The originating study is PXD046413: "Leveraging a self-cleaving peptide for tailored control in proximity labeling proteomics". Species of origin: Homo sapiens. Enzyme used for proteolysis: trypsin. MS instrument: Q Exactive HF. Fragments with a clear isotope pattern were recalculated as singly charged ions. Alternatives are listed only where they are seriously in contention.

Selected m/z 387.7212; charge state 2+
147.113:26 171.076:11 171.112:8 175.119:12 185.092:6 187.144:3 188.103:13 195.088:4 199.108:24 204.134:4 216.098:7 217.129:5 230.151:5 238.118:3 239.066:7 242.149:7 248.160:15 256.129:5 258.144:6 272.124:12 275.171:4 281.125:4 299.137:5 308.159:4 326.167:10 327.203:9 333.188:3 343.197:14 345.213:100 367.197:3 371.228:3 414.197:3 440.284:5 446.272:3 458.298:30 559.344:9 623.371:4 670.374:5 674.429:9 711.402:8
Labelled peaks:
* 147.113 = y1
* 171.112 = internal PT-CO
* 188.103 = a2
* 199.108 = internal PT
* 216.098 = b2
* 230.151 = y2-H2O
* 248.160 = y2
* 299.137 = b3-H2O
* 327.203 = y3-H2O
* 345.213 = y3
* 440.284 = y4-H2O
* 458.298 = y4
* 559.344 = y5
What it could be:
  NTTIPTK (prob. 0.99)
Molecular formula: C33H59N9O12; Bond coverage: 5 of 6; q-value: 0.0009; Neutral mass: 773.428 Da; Residues the ladder does not order: N1-T2